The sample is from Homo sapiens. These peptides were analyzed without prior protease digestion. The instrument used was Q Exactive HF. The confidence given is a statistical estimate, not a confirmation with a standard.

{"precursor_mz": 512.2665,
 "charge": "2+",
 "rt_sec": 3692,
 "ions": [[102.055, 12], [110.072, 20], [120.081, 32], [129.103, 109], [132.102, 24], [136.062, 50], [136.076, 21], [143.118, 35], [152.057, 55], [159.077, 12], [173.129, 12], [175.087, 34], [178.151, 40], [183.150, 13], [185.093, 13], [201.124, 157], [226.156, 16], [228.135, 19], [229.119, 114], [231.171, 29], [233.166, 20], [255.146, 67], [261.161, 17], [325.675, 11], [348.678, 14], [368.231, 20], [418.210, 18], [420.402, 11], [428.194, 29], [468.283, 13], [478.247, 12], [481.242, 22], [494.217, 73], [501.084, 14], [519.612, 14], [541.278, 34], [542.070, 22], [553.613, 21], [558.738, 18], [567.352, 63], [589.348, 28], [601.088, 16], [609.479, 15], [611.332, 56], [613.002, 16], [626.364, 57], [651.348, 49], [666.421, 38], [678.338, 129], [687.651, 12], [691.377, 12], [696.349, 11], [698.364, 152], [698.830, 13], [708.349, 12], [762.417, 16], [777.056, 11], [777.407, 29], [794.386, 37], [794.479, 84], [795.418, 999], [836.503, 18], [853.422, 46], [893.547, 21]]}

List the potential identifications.
VEPSGWIHV
Estimated confidence: 0.99

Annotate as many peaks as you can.
795.418 y7+, 201.124 a2+, 698.364 y6+, 678.338 int(PSGWIH), 229.119 b2+, 255.146 y2+, 611.332 y5+, 541.278 int(PSGWI), 777.407 y7-H2O+, 428.194 int(PSGW), 368.231 y3+, 110.072 imm H, 185.093 int(PS), 102.055 imm E

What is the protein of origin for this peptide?
Anaphase-promoting complex subunit 10 (ANAPC10, Q9UM13), residues 114 to 122.